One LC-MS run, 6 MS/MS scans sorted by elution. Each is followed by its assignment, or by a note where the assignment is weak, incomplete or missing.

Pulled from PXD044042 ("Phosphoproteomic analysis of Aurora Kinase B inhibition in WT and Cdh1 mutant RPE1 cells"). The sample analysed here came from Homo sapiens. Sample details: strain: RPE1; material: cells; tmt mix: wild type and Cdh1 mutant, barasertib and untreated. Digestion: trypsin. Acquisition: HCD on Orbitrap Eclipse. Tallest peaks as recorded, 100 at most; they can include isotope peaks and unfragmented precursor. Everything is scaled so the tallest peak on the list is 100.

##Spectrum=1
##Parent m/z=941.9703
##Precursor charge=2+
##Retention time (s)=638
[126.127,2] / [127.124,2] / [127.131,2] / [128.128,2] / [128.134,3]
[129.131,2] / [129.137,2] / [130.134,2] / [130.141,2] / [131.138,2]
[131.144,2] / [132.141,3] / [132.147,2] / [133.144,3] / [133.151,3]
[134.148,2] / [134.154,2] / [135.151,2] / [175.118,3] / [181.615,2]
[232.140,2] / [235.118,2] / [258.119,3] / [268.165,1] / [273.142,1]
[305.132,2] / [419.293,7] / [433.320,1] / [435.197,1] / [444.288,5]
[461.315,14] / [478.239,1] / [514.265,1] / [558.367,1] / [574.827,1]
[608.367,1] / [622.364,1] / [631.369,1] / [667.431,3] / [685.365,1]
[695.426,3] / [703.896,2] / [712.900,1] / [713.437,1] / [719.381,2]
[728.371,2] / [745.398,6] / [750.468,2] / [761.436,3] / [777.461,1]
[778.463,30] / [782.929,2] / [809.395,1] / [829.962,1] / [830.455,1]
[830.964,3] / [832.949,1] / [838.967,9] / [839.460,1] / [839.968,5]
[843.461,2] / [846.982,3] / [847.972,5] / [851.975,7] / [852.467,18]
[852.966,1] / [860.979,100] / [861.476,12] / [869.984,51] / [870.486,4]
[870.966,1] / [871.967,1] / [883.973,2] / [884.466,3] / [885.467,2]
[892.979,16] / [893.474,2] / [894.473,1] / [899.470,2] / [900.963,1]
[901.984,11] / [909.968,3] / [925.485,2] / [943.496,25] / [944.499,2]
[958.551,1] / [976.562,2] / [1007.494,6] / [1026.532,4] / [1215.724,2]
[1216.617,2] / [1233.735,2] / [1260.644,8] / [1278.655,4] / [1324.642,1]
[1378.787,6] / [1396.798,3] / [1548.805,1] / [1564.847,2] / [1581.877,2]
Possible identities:
1) [TMTpro]-RPHT[Phospho]PTPGIYM[Oxidation]GR (very high, 99%)
Modifications: a TMTpro tag on the N-terminus, phosphorylation on T4 and oxidation on M11
Formula: C73[13C]7H129N22[15N]2O24PS
Mass error: +0.8 ppm
Measured neutral mass: 1881.926 Da
Annotated peaks: y(1) +R 175.118, y(2) +G 232.140, y(7) 809.395, y(9) +PT 1007.494, b(1) +[TMTpro]-R 461.315, b(2) +P 558.367, b(3) +H 695.426, y(4)-CH4SO 478.239, y(7)-CH4SO 745.398, y(9)-CH4SO 943.496, y(12)-H3PO4 1324.642, b(4)-H3PO4 778.463, b(6)-H3PO4 976.562, b(9)-H3PO4++ 622.364, b(10)-H3PO4++ 703.896, a(1) 433.320, a(3) 667.431, parent-H3PO4++ 892.979, parent-CH4SO++ 909.968, int. PGI 268.165, reporter 126.127, reporter 127.124, reporter 127.131, reporter 128.128, reporter 128.134, reporter 129.131, reporter 129.137, reporter 130.134, reporter 130.141, reporter 131.138, reporter 131.144, reporter 132.141, reporter 132.147, reporter 133.144, reporter 133.151, reporter 134.148, reporter 134.154, reporter 135.151, parent-H3PO4++ 13C 893.474, y(9)-CH4SO 13C 944.499

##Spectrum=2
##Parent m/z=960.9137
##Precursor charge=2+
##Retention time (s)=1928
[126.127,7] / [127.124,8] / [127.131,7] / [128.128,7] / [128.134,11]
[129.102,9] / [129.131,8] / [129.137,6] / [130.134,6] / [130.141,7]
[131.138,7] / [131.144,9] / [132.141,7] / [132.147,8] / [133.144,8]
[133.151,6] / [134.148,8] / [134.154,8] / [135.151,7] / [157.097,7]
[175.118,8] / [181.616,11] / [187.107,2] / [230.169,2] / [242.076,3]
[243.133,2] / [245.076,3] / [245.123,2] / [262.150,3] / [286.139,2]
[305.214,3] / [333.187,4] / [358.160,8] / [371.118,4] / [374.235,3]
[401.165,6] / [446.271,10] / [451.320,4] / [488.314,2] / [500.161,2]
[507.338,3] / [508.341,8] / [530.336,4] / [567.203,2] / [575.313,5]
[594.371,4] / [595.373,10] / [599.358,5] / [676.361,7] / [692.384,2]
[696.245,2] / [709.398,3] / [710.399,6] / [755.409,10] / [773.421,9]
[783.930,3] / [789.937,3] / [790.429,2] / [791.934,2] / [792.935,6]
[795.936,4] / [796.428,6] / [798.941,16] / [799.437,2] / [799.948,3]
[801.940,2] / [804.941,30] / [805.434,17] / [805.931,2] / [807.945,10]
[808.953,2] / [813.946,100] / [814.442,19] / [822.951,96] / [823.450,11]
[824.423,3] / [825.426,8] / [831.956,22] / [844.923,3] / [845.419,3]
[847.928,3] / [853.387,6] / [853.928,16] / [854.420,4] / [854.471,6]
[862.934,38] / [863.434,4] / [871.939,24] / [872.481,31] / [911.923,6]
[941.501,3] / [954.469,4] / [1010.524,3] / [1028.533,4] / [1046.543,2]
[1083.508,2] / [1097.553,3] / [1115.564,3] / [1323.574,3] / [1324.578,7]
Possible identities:
1) [TMTpro]-S[Phospho]RSS[Phospho]S[Phospho]PVTELASR (low, 40%)
2) [TMTpro]-S[Phospho]RS[Phospho]SS[Phospho]PVTELASR (very low, 35%)
Measured neutral mass: 1919.813 Da
Annotated peaks for the first candidate: y(1) +R 175.118, y(2) +S 262.150, y(3) +A 333.187, y(4) +L 446.271, y(5) +E 575.313, y(6) +T 676.361, y(8) +PV 872.481, y(2)-NH3 245.123, y(8)-H2O 854.471, y(9)-H3PO4 941.501, b(2)-H3PO4 530.336, parent-H3PO4++ 911.923, cleaved tag 305.214, reporter 126.127, reporter 127.124, reporter 127.131, reporter 128.128, reporter 128.134, reporter 129.131, reporter 129.137, reporter 130.134, reporter 130.141, reporter 131.138, reporter 131.144, reporter 132.141, reporter 132.147, reporter 133.144, reporter 133.151, reporter 134.148, reporter 134.154, reporter 135.151

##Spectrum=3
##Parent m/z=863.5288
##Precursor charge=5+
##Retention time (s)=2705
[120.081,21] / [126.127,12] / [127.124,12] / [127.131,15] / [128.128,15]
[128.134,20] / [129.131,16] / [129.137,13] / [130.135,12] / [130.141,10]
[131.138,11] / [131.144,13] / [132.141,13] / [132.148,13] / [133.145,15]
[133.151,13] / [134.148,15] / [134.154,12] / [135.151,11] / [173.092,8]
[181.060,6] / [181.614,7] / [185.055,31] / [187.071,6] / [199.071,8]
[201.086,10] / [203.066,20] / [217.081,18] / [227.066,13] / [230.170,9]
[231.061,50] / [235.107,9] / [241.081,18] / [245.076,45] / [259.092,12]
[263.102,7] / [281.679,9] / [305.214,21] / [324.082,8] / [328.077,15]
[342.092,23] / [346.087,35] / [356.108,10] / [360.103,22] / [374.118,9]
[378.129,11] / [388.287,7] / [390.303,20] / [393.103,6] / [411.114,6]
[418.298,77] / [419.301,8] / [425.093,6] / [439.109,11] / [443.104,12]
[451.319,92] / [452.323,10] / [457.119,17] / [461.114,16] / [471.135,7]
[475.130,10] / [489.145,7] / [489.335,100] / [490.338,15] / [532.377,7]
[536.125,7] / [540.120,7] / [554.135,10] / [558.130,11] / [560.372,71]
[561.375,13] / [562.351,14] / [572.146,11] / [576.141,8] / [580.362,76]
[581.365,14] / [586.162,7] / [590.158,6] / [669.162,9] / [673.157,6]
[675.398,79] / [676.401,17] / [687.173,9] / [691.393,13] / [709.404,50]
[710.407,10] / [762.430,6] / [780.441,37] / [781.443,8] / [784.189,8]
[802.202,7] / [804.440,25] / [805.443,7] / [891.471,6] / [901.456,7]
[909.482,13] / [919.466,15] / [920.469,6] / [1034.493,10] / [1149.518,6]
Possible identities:
1) [TMTpro]-LAADEDDDD[Dehydrated]DDEEDDDEDDDDDDFDDEEAEEK[TMTpro] (very low, 15%)
2) [TMTpro]-LAADEDDD[Dehydrated]DDDEEDDDEDDDDDDFDDEEAEEK[TMTpro] (very low, 10%)
3) [TMTpro]-LAADEDDDDDDE[Dehydrated]EDDDEDDDDDDFDDEEAEEK[TMTpro] (very low, 5%)
4) [TMTpro]-LAADEDDDDDDEEDDDE[Dehydrated]DDDDDDFDDEEAEEK[TMTpro] (very low, 5%)
Measured neutral mass: 4312.608 Da
Annotated peaks for the first candidate: y(1) +K[TMTpro] 451.319, y(2) +E 580.362, y(3) +E 709.404, y(4) +A 780.441, y(5) +E 909.482, b(1) +[TMTpro]-L 418.298, b(2) +A 489.335, b(3) +A 560.372, b(4) +D 675.398, b(5) +E 804.440, b(6) +D 919.466, b(7) +D 1034.493, b(8) +D 1149.518, y(2)-H2O 562.351, y(2)-H2O++ 281.679, y(3)-H2O 691.393, y(4)-H2O 762.430, y(5)-H2O 891.471, b(6)-H2O 901.456, a(1) 390.303, a(3) 532.377, int. EA-CO 173.092, int. AD 187.071, int. EA 201.086, int. DD-CO 203.066, int. DE-CO 217.081, int. DE-H2O 227.066, int. DD 231.061, int. DF-CO 235.107, int. EE-H2O 241.081, int. DE 245.076, int. EE 259.092, int. DF 263.102, int. DDD[Dehydrated] 328.077, int. DED-H2O 342.092, int. DDD 346.087, int. DEE-H2O 356.108, int. DED 360.103, int. DEE 374.118, int. DDF 378.129, int. DDDD[Dehydrated] 443.104, int. D[Dehydrated]DDE 457.119, int. DDDD 461.114, int. DEDD 475.130, int. DDEE 489.145, immonium F 120.081, cleaved tag 305.214, reporter 126.127, reporter 127.124, reporter 127.131, reporter 128.128, reporter 128.134, reporter 129.131, reporter 129.137, reporter 130.135, reporter 130.141, reporter 131.138, reporter 131.144, reporter 132.141, reporter 132.148, reporter 133.145, reporter 133.151, reporter 134.148, reporter 134.154, reporter 135.151, b(1) 13C 419.301, y(1) 13C 452.323, b(2) 13C 490.338, b(3) 13C 561.375, y(2) 13C 581.365, b(4) 13C 676.401, y(3) 13C 710.407, y(4) 13C 781.443, b(5) 13C 805.443, b(6) 13C 920.469

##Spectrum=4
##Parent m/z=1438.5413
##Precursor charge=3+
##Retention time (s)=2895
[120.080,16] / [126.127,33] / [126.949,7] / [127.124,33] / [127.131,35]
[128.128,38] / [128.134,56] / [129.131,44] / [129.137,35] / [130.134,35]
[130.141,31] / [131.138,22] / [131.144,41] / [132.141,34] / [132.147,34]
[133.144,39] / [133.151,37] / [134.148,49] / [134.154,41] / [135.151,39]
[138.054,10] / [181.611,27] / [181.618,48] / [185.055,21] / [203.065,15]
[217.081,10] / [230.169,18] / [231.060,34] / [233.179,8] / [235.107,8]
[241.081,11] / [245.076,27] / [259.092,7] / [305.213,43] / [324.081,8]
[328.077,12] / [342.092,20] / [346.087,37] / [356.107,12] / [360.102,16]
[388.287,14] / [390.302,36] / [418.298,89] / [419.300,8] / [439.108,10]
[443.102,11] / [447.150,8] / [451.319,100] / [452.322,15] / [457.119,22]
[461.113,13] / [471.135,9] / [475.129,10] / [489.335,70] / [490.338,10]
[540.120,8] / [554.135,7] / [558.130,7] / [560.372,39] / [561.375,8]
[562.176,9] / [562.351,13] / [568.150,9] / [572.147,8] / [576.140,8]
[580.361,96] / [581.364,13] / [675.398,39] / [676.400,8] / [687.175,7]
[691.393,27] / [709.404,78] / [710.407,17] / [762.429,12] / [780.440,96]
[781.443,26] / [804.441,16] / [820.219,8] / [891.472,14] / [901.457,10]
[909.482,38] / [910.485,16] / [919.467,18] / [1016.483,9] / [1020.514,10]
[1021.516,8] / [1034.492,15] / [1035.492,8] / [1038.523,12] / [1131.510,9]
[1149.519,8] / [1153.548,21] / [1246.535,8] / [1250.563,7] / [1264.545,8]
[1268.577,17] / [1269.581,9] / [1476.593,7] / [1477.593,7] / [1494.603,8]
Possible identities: unassigned
Measured neutral mass: 4312.602 Da

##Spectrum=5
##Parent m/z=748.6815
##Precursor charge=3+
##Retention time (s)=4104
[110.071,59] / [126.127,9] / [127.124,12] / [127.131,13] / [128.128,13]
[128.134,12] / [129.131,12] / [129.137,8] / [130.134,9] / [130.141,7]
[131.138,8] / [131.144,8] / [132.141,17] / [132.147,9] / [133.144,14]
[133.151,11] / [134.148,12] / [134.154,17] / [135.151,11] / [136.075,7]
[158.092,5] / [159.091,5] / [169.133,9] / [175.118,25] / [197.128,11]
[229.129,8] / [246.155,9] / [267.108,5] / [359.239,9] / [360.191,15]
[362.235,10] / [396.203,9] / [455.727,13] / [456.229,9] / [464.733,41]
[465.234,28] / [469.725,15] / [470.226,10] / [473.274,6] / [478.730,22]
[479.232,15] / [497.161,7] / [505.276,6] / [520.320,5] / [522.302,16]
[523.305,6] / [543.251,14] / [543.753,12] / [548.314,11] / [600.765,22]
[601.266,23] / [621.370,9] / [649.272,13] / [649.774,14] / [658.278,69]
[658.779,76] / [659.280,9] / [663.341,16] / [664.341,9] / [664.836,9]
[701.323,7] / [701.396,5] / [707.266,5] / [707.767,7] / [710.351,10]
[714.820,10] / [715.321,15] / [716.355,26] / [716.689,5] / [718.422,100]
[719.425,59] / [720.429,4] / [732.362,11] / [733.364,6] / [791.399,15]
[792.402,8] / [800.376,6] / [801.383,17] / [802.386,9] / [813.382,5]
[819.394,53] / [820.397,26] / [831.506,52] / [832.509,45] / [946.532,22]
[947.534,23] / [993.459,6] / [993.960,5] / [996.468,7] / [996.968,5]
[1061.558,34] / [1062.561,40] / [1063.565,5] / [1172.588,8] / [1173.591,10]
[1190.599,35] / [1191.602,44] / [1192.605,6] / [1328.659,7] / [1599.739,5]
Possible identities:
1) [TMTpro]-GWDS[Phospho]SHEDDLPVYLAR (moderate, 80%)
2) [TMTpro]-GWDSS[Phospho]HEDDLPVYLAR (very low, 20%)
Measured neutral mass: 2243.023 Da
Annotated peaks for the first candidate: y(1) +R 175.118, y(2) +A 246.155, y(3) +L 359.239, y(4) +Y 522.302, y(5) +V 621.370, y(6) +P 718.422, y(7) +L 831.506, y(8) +D 946.532, y(9) +D 1061.558, y(10) +E 1190.599, b(1) +[TMTpro]-G 362.235, b(2) +W 548.314, b(3) +D 663.341, b(9)++ 707.266, y(1)-NH3 158.092, y(2)-NH3 229.129, y(4)-NH3 505.276, y(6)-NH3 701.396, y(10)-H2O 1172.588, b(4)-H3PO4 732.362, b(5)-H3PO4 819.394, b(6)-H3PO4++ 478.730, b(7)-H3PO4++ 543.251, b(8)-H3PO4++ 600.765, b(9)-H3PO4++ 658.278, b(10)-H3PO4++ 714.820, a(2) 520.320, int. PV-CO 169.133, int. PV 197.128, int. HE 267.108, int. PVY 360.191, int. LPVY 473.274, int. HEDD 497.161, immonium H 110.071, immonium Y 136.075, immonium W 159.091, reporter 126.127, reporter 127.124, reporter 127.131, reporter 128.128, reporter 128.134, reporter 129.131, reporter 129.137, reporter 130.134, reporter 130.141, reporter 131.138, reporter 131.144, reporter 132.141, reporter 132.147, reporter 133.144, reporter 133.151, reporter 134.148, reporter 134.154, reporter 135.151, b(6)-H3PO4++ 13C 479.232, y(4) 13C 523.305, b(7)-H3PO4++ 13C 543.753, b(8)-H3PO4++ 13C 601.266, b(9)-H3PO4++ 13C 658.779, b(9)-H3PO4++ 13C2 659.280, b(3) 13C 664.341, b(9)++ 13C 707.767, b(10)-H3PO4++ 13C 715.321, y(6) 13C 719.425, y(6) 13C2 720.429, b(4)-H3PO4 13C 733.364, b(5)-H3PO4 13C 820.397, y(7) 13C 832.509, y(8) 13C 947.534, y(9) 13C 1062.561, y(9) 13C2 1063.565, y(10)-H2O 13C 1173.591, y(10) 13C 1191.602, y(10) 13C2 1192.605

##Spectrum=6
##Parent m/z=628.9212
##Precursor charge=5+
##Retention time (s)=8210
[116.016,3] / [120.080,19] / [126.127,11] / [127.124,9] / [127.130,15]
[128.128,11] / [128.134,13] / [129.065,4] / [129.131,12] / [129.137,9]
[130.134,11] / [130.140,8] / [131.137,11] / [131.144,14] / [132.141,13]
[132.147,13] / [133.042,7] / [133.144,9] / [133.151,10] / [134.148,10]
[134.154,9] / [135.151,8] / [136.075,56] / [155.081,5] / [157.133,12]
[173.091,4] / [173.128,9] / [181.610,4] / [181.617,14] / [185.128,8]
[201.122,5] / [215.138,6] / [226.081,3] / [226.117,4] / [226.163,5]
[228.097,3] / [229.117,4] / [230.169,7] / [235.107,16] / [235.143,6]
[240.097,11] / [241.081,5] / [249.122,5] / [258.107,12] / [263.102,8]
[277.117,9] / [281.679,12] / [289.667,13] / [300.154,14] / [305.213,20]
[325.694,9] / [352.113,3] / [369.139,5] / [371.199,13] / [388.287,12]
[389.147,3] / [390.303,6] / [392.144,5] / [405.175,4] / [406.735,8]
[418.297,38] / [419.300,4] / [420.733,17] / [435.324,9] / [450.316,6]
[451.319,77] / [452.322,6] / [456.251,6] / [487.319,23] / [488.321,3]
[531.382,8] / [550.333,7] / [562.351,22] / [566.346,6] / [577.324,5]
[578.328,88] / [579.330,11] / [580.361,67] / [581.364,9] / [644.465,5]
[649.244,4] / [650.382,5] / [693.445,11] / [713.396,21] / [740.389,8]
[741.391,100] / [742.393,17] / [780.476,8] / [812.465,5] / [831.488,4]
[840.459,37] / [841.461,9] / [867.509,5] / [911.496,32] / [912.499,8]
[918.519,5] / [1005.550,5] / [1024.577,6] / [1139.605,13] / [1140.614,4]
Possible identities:
1) [TMTpro]-LC[Carbamidomethyl]YVALDFEQEMATAASS[Dehydrated]SSLEK[TMTpro] (low, 55%)
2) [TMTpro]-LC[Carbamidomethyl]YVALDFEQEMATAASSS[Dehydrated]SLEK[TMTpro] (very low, 20%)
3) [TMTpro]-LC[Carbamidomethyl]YVALDFEQEMATAAS[Dehydrated]SSSLEK[TMTpro] (very low, 10%)
Measured neutral mass: 3139.570 Da
Annotated peaks for the first candidate: y(1) +K[TMTpro] 451.319, y(1)++ 226.163, y(2) +E 580.361, y(3) +L 693.445, y(4) +S 780.476, y(5) +S 867.509, b(1) +[TMTpro]-L 418.297, b(2) +C[Carbamidomethyl] 578.328, b(3) +Y 741.391, b(4) +V 840.459, b(5) +A 911.496, b(6) +L 1024.577, b(7) +D 1139.605, y(2)-H2O 562.351, y(2)-H2O++ 281.679, y(6)-H2O 918.519, y(7)-H2O 1005.550, a(1) 390.303, a(2) 550.333, a(3) 713.396, a(4) 812.465, int. AT-H2O 155.081, int. AL-CO 157.133, int. AT 173.091, int. SL-CO 173.128, int. AL 185.128, int. SL 201.122, int. ASS[Dehydrated] 228.097, int. LD 229.117, int. DF-CO 235.107, int. EQ-H2O 240.097, int. FE-CO 249.122, int. EQ 258.107, int. DF 263.102, int. FE 277.117, int. ALD 300.154, int. QEM 389.147, int. DFE 392.144, int. FEQ 405.175, immonium F 120.080, immonium C(cam) 133.042, immonium Y 136.075, cleaved tag 305.213, reporter 126.127, reporter 127.124, reporter 127.130, reporter 128.128, reporter 128.134, reporter 129.131, reporter 129.137, reporter 130.134, reporter 130.140, reporter 131.137, reporter 131.144, reporter 132.141, reporter 132.147, reporter 133.144, reporter 133.151, reporter 134.148, reporter 134.154, reporter 135.151, b(1) 13C 419.300, y(1) 13C 452.322, b(2) 13C 579.330, y(2) 13C 581.364, b(3) 13C 742.393, b(4) 13C 841.461, b(5) 13C 912.499, b(7) 13C 1140.614